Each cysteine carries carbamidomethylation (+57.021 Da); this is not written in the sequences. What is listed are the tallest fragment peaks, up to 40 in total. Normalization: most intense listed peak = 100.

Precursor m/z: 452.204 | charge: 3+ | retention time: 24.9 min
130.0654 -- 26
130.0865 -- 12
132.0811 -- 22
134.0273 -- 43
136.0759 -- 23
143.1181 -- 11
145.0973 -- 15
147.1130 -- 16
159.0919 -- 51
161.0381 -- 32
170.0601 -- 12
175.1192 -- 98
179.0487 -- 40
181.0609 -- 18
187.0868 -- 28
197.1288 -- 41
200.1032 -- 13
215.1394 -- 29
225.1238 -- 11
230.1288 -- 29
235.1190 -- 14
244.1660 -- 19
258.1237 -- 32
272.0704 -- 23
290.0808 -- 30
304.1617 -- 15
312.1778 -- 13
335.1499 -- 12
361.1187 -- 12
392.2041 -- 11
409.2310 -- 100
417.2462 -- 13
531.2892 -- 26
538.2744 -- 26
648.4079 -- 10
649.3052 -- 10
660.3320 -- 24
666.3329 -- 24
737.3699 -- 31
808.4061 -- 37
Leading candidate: CQ(+0.98)AWAAQEPHR
Estimated confidence: 98%
Formula: C57H83N19O18S; Calculated monoisotopic mass: 1353.5884 Da; Matched intensity: 53%; Protein: Plasminogen (PLG, P80010); Species: Equus caballus; Order taken from the database: C1-Q2
Annotation:
130.0654 -- 26 unknown
130.0865 -- 12 unknown
132.0811 -- 22 unknown
134.0273 -- 43 unknown
136.0759 -- 23 unknown
143.1181 -- 11 unknown
145.0973 -- 15 unknown
147.1130 -- 16 unknown
159.0919 -- 51 Imm-W
161.0381 -- 32 unknown
170.0601 -- 12 unknown
175.1192 -- 98 y1+
179.0487 -- 40 unknown
181.0609 -- 18 unknown
187.0868 -- 28 unknown
197.1288 -- 41 unknown
200.1032 -- 13 int(AQ)
215.1394 -- 29 unknown
225.1238 -- 11 unknown
230.1288 -- 29 int(AW-CO)
235.1190 -- 14 int(PH)
244.1660 -- 19 unknown
258.1237 -- 32 int(AW)
272.0704 -- 23 b2-H2O+
290.0808 -- 30 b2+
304.1617 -- 15 unknown
312.1778 -- 13 y2+
335.1499 -- 12 unknown
361.1187 -- 12 b3+
392.2041 -- 11 y3-NH3+
409.2310 -- 100 y3+
417.2462 -- 13 unknown
531.2892 -- 26 unknown
538.2744 -- 26 y4+
648.4079 -- 10 unknown
649.3052 -- 10 y5-NH3+
660.3320 -- 24 unknown
666.3329 -- 24 y5+
737.3699 -- 31 y6+
808.4061 -- 37 y7+

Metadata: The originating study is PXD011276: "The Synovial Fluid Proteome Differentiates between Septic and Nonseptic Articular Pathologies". The biological material was derived from Equus caballus. Sample details: material: synovial fluid; health: osteochondrosis; extract: ProteoMiner low-abundance protein enrichment, on-bead tryptic digest. Proteins were subjected to digestion with trypsin. Instrument used: Q Exactive.